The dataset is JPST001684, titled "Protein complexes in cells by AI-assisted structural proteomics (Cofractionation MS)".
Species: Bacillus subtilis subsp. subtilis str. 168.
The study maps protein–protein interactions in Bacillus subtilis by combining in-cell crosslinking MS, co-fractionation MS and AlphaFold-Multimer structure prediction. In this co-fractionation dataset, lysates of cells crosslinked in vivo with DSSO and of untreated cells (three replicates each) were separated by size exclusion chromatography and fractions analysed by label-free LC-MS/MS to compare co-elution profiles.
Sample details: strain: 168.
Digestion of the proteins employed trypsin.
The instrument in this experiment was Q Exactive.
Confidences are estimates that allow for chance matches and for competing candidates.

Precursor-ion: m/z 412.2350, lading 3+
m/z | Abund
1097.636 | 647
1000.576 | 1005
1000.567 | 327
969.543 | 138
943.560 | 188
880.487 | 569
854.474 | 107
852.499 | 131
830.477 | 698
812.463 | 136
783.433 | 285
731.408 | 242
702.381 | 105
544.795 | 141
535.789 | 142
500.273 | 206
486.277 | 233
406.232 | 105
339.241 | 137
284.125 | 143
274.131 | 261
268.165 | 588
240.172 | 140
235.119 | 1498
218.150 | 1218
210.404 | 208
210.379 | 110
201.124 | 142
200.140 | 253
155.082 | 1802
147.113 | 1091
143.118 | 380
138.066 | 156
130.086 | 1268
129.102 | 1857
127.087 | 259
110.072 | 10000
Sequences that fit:
1. HPGIVERVEAK, probability 0.99
Chemical formula: C54H91N17O16
Monoisotopic mass: 1233.6830 Da
Error: +0.2 ppm
Backbone bonds with an ion: 7 of 10
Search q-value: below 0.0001
From protein: DNA-directed RNA polymerase subunit beta (rpoB, P37870)
Position in protein: 678-688
Species: Bacillus subtilis
Observed mass: 1233.683 Da
Residues whose order the peaks leave open: E6-E9
Fragment annotation: 110.072 imm H | 127.087 internal PG-CO | 129.102 y1-H2O | 130.086 y1-NH3 | 147.113 y1 | 155.082 internal PG | 200.140 y2-H2O | 201.124 y2-NH3 | 218.150 y2 | 235.119 b2 | 268.165 internal PGI | 274.131 b3-H2O | 406.232 p-H2O(3+) | 486.277 b5-H2O | 500.273 b9-H2O(2+) | 535.789 b10-H2O(2+) | 544.795 b10(2+) | 731.408 y6 | 812.463 y7-H2O | 830.477 y7 | 943.560 y8 | 1000.576 y9 | 1097.636 y10